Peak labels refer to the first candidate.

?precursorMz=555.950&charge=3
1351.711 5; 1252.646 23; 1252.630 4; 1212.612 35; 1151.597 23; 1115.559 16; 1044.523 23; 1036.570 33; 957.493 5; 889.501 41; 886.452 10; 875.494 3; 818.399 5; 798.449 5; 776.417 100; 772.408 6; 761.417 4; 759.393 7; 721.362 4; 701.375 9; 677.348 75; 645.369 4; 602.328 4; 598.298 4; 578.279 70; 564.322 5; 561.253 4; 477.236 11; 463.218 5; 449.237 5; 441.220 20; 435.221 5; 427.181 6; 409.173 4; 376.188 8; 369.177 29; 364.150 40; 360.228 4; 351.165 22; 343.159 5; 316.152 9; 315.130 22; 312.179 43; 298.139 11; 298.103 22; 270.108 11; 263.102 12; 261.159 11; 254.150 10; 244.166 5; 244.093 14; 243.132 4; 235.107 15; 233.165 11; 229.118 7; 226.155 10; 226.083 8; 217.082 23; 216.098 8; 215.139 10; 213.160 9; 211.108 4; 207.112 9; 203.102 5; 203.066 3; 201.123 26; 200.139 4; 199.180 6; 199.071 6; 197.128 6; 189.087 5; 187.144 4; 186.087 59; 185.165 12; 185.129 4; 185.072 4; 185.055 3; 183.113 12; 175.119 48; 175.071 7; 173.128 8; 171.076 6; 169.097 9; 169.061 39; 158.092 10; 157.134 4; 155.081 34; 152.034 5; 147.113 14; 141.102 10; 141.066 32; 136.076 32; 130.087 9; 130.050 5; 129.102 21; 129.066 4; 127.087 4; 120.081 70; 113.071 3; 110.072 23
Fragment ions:
* 175.119 = y1+ +R
* 312.179 = y2+ +H
* 441.220 = y3+ +E
* 578.279 = y4+ +H
* 677.348 = y5+ +V
* 776.417 = y6+ +V
* 889.501 = y7+ +I
* 1036.570 = y8+ +F
* 1151.597 = y9+ +D
* 1252.646 = y10+ +T
* 1351.711 = y11+ +V
* 186.087 = b2+ +AN
* 315.130 = b3+ +E
* 561.253 = y4-NH3+
* 759.393 = y6-NH3+
* 169.061 = b2-NH3+
* 298.103 = b3-NH3+
* 158.092 = a2+
* 173.128 = internal VT-CO
* 183.113 = internal VT-H2O
* 185.165 = internal IV-CO
* 189.087 = internal TD-CO
* 199.071 = internal TD-H2O
* 201.123 = internal VT
* 211.108 = internal EV-H2O
* 213.160 = internal IV
* 216.098 = internal NE-CO
* 217.082 = internal TD
* 226.083 = internal NE-H2O
* 229.118 = internal EV
* 233.165 = internal FI-CO
* 235.107 = internal DF-CO
* 244.093 = internal NE
* 261.159 = internal FI
* 263.102 = internal DF
* 298.139 = internal VTD-H2O
* 316.152 = internal VTD
* 343.159 = internal NEV
* 360.228 = internal FIV
* 364.150 = internal TDF
* 376.188 = internal DFI
* 463.218 = internal VTDF
* 477.236 = internal TDFI
* 110.072 = Imm-H
* 120.081 = Imm-F
Sequences that fit:
- ANEVTDFIVVHEHR - confident
Mods: none
Elemental formula: C73H112N22O23
Calculated mass: 1664.8271 Da
Cleavages seen: 12 of 13
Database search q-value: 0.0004
Precursor neutral mass: 1664.828 Da
Residues the ladder does not order: A1-N2

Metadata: Species listed for the study: Spodoptera frugiperda and Trichoplusia ni. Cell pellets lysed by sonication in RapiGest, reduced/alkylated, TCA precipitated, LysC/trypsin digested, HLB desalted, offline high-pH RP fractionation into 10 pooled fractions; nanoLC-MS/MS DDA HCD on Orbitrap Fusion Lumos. Conditions of this sample: strain: Sf21; material: cells; extract: tryptic peptides, high pH reversed-phase prefractionated; method: MaxQuant Andromeda peak list, HCD FTMS. Proteolysis: trypsin. Multiply charged fragments may be listed at their singly charged m/z, since the data were charge-deconvoluted.